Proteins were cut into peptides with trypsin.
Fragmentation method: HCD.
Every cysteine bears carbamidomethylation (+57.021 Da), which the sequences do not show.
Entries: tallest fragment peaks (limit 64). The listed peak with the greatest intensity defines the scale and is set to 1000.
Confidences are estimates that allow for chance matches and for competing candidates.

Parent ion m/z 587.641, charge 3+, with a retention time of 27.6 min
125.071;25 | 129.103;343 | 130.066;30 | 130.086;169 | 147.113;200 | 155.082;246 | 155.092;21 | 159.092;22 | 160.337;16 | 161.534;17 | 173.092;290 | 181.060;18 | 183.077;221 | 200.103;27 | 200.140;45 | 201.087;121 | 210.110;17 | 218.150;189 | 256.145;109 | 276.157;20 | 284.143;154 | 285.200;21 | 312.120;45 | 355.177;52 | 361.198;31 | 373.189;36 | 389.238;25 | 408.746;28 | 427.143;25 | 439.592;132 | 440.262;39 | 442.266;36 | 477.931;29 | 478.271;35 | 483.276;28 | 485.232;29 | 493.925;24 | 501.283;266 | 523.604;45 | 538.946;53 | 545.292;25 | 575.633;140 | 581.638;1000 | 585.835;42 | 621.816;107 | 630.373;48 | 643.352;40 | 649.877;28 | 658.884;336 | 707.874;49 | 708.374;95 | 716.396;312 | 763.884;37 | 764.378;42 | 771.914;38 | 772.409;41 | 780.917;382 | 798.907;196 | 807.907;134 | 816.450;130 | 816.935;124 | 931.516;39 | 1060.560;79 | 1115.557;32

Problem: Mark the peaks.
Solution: 129.103 -> y1-H2O, 130.086 -> y1-NH3, 147.113 -> y1, 159.092 -> imm W, 173.092 -> a2, 183.077 -> b2-H2O, 200.103 -> AQ internal, 200.140 -> y2-H2O, 201.087 -> b2, 218.150 -> y2, 312.120 -> b3-H2O, 355.177 -> PWA internal, 361.198 -> GFR internal, 427.143 -> b4-H2O, 477.931 -> y12^3, 501.283 -> y4, 581.638 -> parent-H2O^3, 621.816 -> b11-H2O^2, 630.373 -> y10^2, 658.884 -> y11^2, 716.396 -> y12^2, 771.914 -> y13-H2O^2, 772.409 -> y13-NH3^2, 780.917 -> y13^2, 798.907 -> b14-H2O^2, 807.907 -> b14^2

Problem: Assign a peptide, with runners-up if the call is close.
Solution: EAEDGFRKAQKPWAK
Reliability: 0.99